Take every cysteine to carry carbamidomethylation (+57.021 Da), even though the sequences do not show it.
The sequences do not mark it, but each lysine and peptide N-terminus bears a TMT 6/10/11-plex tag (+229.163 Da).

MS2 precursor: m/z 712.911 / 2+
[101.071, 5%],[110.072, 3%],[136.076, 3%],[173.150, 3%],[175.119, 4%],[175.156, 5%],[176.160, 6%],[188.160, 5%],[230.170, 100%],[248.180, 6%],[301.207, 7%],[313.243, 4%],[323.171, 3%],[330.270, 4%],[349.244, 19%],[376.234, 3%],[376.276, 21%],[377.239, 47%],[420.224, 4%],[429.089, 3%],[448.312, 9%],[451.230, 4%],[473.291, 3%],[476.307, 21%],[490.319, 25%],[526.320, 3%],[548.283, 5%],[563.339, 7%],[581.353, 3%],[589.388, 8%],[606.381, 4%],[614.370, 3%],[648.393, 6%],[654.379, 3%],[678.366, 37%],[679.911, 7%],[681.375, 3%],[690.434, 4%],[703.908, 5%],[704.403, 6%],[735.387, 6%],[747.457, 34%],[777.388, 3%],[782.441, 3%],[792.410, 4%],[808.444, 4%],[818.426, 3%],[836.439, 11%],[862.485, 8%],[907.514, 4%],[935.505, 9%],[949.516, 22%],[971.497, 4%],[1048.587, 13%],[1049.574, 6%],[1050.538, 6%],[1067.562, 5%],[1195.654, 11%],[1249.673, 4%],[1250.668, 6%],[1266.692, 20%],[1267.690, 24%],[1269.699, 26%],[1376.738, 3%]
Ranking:
1) FVSDGTVNK (0.99)
Mods: only the fixed ones
Calculated monoisotopic mass: 1423.8077 Da
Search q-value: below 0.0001
From protein: Metalloendopeptidase (Tll1, D3Z8U5)
Position in protein: 556-564
Ions assigned:
[101.071, 5%] ?,[110.072, 3%] ?,[136.076, 3%] ?,[173.150, 3%] ?,[175.119, 4%] ?,[175.156, 5%] ?,[176.160, 6%] ?,[188.160, 5%] ?,[230.170, 100%] intact tag,[248.180, 6%] ?,[301.207, 7%] ?,[313.243, 4%] ?,[323.171, 3%] ?,[330.270, 4%] ?,[349.244, 19%] a1,[376.234, 3%] ?,[376.276, 21%] y1,[377.239, 47%] b1,[420.224, 4%] ?,[429.089, 3%] ?,[448.312, 9%] a2,[451.230, 4%] ?,[473.291, 3%] y2-NH3,[476.307, 21%] b2,[490.319, 25%] y2,[526.320, 3%] ?,[548.283, 5%] ?,[563.339, 7%] b3,[581.353, 3%] ?,[589.388, 8%] y3,[606.381, 4%] ?,[614.370, 3%] ?,[648.393, 6%] ?,[654.379, 3%] ?,[678.366, 37%] b4,[679.911, 7%] ?,[681.375, 3%] ?,[690.434, 4%] y4,[703.908, 5%] precursor-H2O++,[704.403, 6%] precursor-NH3++,[735.387, 6%] b5,[747.457, 34%] y5,[777.388, 3%] ?,[782.441, 3%] ?,[792.410, 4%] ?,[808.444, 4%] a6,[818.426, 3%] b6-H2O,[836.439, 11%] b6,[862.485, 8%] y6,[907.514, 4%] a7,[935.505, 9%] b7,[949.516, 22%] y7,[971.497, 4%] ?,[1048.587, 13%] y8,[1049.574, 6%] ?,[1050.538, 6%] ?,[1067.562, 5%] ?,[1195.654, 11%] ?,[1249.673, 4%] ?,[1250.668, 6%] ?,[1266.692, 20%] ?,[1267.690, 24%] ?,[1269.699, 26%] ?,[1376.738, 3%] ?

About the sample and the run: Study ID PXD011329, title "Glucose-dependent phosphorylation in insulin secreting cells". The sample derives from Rattus norvegicus. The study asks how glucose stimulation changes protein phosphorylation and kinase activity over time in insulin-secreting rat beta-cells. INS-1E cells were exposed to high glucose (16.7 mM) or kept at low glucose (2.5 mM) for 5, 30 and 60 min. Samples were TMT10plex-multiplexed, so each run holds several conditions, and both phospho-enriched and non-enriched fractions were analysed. The proteins underwent trypsin digestion. Instrument = LTQ Orbitrap Elite.